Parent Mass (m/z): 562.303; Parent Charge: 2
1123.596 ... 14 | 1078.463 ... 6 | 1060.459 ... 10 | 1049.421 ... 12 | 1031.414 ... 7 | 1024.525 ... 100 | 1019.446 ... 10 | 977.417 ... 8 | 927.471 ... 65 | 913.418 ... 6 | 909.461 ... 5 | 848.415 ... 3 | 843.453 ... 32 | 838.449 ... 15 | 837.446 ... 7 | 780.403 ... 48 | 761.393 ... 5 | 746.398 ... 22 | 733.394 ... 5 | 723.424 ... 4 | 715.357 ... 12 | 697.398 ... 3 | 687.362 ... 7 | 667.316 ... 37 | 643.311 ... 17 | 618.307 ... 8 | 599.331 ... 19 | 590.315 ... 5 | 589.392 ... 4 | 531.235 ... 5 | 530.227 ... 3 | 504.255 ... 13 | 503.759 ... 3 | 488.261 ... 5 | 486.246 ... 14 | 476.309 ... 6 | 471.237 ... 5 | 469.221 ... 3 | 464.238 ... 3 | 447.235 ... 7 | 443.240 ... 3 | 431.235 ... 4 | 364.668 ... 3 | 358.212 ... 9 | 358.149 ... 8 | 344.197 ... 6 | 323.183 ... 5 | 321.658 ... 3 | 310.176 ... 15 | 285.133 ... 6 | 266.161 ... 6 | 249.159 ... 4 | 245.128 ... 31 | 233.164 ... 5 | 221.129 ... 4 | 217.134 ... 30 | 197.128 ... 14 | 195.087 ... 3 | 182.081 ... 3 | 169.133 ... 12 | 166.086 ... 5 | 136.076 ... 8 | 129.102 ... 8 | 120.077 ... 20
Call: VPFIYGHKY
How sure: 0.99
PTMs: none
Elemental formula: C57H78N12O12
Theoretical neutral mass: 1122.5862 Da
Explained intensity: 60%
Source protein: Very-long-chain enoyl-CoA reductase (TECR, Q9NZ01)
Residues: 109-117
Taxon: Homo sapiens
Neutral mass: 1122.591 Da
Peak labels: 136.076 -> imm Y, 169.133 -> a2, 182.081 -> y1, 195.087 -> int(GH), 197.128 -> b2, 217.134 -> int(PF-CO), 245.128 -> int(PF), 266.161 -> int(HK), 310.176 -> y2, 323.183 -> int(GHK), 344.197 -> b3, 358.149 -> int(YGH), 358.212 -> int(PFI), 447.235 -> y3, 464.238 -> y7^2, 471.237 -> int(IYGH), 486.246 -> y4-H2O, 504.255 -> y4, 667.316 -> y5, 715.357 -> int(PFIYGH), 780.403 -> y6, 927.471 -> y7, 1024.525 -> y8, 1123.596 -> precursor

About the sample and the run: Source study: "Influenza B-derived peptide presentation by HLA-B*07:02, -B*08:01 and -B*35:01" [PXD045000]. Sample from Homo sapiens. No enzymatic digestion preceded the measurement of these peptides. Source instrument: Q Exactive.